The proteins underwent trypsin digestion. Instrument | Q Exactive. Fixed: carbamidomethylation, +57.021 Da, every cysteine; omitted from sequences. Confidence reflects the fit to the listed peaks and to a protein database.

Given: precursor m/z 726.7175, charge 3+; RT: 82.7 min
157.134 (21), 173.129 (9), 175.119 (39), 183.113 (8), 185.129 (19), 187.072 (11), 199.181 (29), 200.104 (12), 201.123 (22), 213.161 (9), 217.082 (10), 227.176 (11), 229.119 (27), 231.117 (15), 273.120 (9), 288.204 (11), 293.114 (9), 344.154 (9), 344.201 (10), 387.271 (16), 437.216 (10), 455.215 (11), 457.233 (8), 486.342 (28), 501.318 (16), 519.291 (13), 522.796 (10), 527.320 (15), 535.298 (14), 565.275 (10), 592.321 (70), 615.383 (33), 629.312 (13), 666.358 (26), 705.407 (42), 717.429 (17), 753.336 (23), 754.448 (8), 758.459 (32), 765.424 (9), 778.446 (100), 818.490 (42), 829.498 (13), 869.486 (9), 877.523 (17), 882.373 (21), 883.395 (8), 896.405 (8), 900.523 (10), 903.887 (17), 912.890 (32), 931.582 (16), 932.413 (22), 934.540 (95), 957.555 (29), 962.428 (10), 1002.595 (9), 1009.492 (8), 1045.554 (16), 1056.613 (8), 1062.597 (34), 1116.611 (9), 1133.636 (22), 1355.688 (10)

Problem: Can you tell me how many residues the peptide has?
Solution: 20 residues in total.

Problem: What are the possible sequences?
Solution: LDLDTASSELAQGVYEVVLR (99%)

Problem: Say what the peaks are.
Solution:
mz,ion
175.12,y(1)
288.20,y(2)
387.27,y(3)
486.34,y(4)
615.38,y(5)
778.45,y(6)
877.52,y(7)
934.54,y(8)
1062.60,y(9)
1133.64,y(10)
229.12,b(2)
457.23,b(4)
629.31,b(6)
932.41,b(9)
1045.55,y(9)-NH3
522.80,y(9)-H2O²⁺
1116.61,y(10)-NH3
201.12,a(2)
157.13,int LA-CO
185.13,int LA
200.10,int AQ
213.16,int VL
217.08,int DT
293.11,int YE

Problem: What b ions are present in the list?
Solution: b2, b4, b6 and b9.